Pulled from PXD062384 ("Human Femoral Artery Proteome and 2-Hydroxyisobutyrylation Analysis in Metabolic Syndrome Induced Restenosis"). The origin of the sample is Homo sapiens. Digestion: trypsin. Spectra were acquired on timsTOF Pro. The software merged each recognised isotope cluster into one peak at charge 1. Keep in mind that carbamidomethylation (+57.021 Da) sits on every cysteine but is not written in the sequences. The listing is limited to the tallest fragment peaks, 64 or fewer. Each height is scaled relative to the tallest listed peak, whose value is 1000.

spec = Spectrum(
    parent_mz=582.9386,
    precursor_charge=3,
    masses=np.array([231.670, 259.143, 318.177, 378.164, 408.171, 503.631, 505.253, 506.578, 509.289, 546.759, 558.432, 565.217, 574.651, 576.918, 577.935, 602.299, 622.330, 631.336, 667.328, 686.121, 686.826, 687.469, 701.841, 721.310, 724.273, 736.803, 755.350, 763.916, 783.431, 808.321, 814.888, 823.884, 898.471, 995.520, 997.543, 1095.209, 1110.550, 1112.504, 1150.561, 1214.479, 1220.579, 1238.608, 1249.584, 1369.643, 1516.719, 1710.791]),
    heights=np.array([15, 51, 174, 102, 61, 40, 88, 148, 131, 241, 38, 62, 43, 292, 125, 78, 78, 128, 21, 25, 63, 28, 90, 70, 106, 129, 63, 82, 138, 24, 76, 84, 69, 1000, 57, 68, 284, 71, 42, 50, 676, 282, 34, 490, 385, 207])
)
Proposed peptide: TEFMQDPDEEHLKK, probability 0.99
Chemical formula: C75H115N19O27S
Backbone bonds with an ion: 8 of 13
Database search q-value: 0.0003
Protein's organism: Homo sapiens
Observed mass: 1745.794 Da
Fragment annotation: 378.164 -> b(3), 736.803 -> b(12)^2, 783.431 -> y(6), 898.471 -> y(7), 995.520 -> y(8), 1110.550 -> y(9), 1220.579 -> y(10)-18, 1238.608 -> y(10), 1369.643 -> y(11), 1516.719 -> y(12)